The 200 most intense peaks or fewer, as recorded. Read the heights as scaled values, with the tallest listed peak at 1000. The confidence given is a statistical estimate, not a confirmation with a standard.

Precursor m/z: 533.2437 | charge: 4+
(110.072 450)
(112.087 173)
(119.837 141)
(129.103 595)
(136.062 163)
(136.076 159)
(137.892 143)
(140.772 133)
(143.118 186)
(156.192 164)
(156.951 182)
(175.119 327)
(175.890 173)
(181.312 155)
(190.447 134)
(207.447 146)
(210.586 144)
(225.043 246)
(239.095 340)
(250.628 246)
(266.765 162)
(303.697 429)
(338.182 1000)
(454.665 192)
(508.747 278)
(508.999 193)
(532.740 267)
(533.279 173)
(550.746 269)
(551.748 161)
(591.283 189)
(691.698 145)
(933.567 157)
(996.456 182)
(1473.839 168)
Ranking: no peptide assigned
Measured neutral mass: 2128.946 Da

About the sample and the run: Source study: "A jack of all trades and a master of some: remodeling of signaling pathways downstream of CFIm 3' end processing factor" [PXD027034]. Species sampled: Homo sapiens. Sample conditions: material: cultured cells (cell line). Mass spectrometer used: Q Exactive HF.